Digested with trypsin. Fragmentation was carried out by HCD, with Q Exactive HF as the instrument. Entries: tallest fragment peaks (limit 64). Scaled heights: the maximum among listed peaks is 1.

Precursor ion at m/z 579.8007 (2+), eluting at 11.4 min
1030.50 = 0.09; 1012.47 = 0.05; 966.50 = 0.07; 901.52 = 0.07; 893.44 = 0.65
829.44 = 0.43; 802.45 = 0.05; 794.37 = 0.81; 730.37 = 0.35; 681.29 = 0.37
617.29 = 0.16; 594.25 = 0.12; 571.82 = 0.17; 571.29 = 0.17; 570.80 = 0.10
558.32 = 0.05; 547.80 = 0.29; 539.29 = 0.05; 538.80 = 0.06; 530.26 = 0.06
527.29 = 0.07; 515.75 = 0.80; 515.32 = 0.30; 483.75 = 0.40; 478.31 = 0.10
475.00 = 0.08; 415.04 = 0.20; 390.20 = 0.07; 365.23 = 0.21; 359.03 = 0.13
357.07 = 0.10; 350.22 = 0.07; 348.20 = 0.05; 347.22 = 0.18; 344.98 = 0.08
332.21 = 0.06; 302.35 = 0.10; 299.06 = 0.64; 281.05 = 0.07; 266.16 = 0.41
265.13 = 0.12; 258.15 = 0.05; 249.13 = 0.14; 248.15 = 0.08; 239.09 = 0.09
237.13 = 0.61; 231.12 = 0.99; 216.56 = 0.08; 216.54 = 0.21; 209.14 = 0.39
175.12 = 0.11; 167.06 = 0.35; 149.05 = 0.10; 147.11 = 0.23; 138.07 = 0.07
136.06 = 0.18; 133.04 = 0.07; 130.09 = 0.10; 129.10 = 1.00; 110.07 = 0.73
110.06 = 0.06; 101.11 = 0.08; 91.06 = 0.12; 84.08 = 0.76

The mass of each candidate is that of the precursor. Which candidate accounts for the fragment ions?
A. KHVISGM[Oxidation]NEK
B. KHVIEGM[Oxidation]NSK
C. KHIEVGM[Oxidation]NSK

Answer: A (KHVISGM[Oxidation]NEK).

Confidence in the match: 0.99
Interpreted peaks: 84.08: imm. K-NH3 | 101.11: a1+ | 110.07: imm. H | 129.10: y1-H2O+ | 130.09: y1-NH3+ | 147.11: y1+ | 248.15: b2-H2O+ | 249.13: b2-NH3+ | 258.15: y2-H2O+ | 266.16: b2+ | 347.22: b3-H2O+ | 348.20: b3-NH3+ | 350.22: int HVI | 365.23: b3+ | 390.20: y3+ | 478.31: b4+ | 483.75: y9-CH4SO++ | 515.75: y9++ | 547.80: precursor-CH4SO++ | 570.80: precursor-H2O++ | 571.29: precursor-NH3++ | 594.25: y5+ | 617.29: y6-CH4SO+ | 681.29: y6+ | 730.37: y7-CH4SO+ | 794.37: y7+ | 829.44: y8-CH4SO+ | 893.44: y8+ | 966.50: y9-CH4SO+ | 1030.50: y9+